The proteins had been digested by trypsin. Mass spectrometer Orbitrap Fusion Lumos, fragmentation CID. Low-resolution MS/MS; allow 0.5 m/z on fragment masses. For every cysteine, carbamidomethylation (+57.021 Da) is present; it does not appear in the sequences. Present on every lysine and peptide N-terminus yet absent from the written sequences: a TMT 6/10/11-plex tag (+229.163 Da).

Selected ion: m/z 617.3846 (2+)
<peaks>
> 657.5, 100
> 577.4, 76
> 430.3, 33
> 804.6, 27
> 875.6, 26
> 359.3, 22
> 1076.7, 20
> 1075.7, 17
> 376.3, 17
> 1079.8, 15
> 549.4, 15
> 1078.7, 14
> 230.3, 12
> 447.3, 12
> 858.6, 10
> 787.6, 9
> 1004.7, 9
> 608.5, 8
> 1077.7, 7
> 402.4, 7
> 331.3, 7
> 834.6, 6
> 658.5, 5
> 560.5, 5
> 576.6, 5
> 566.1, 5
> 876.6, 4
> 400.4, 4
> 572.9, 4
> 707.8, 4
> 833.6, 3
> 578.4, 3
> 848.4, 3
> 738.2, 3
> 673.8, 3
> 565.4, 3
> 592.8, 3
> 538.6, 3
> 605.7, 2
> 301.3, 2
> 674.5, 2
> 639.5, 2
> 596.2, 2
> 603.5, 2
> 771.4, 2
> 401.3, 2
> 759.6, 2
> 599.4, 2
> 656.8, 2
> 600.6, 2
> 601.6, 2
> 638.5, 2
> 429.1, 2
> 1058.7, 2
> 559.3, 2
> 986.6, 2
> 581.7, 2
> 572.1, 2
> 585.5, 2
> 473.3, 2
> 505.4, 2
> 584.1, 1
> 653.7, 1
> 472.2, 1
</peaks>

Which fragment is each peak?
376.3 (y1 +K), 447.3 (y2 +A), 560.5 (y3 +L), 657.5 (y4 +P), 804.6 (y5 +F), 875.6 (y6 +A), 359.3 (b1 +E), 430.3 (b2 +A), 577.4 (b3 +F), 674.5 (b4 +P), 858.6 (b6 +LA), 639.5 (y4-H2O), 331.3 (a1), 402.4 (a2), 549.4 (a3), 759.6 (a5), 787.6 (b5 or y5-NH3), 608.5 (prec-H2O^2+), 578.4 (b3 isotope), 658.5 (y4 isotope), 876.6 (y6 isotope)

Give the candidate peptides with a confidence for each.
EAFPLAK
Confidence in the match: almost certain, 99%

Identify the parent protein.
DNA-binding protein RFX5 (RFX5, P48382), residues 576 to 582.